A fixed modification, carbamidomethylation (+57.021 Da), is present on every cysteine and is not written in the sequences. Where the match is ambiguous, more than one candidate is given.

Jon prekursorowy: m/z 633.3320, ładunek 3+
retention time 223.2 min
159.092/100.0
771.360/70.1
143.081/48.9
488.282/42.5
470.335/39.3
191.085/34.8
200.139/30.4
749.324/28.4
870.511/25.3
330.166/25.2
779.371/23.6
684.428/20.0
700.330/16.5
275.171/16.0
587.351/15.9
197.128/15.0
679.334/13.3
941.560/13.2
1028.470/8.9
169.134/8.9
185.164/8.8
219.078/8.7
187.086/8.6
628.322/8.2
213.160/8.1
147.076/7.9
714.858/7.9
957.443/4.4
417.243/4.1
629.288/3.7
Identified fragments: y4 = 470.335 | y6 = 684.428 | y7 = 870.511 | y8 = 941.560 | b5 = 629.288 | b6 = 700.330 | b7 = 771.360 | b8 = 957.443 | b9 = 1028.470 | AA internal = 143.081 | imm(W) = 159.092
Leading candidate: RDEVEAAWAWVDPIIK
P(correct): 0.90
Competing matches: nothing close
Modified residues: none | Elemental formula: C88H132N22O25 | Precursor mass error: +0.4 ppm | Cleavages seen: 7 of 15 | Species: Pseudomonas putida | Stretches of unproven order: R1-E5, V11-D12, P13-K16

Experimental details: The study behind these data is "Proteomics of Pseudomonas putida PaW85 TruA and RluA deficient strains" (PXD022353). The sample under study is from Pseudomonas putida KT2440. Sample details: strain: PaW85 (KT2440 isogenic); material: whole cells; genotype: truA deletion; medium: M9 glucose + casamino acids; time: mid-log phase. Proteolysis was carried out with trypsin. The instrument was LTQ Orbitrap XL.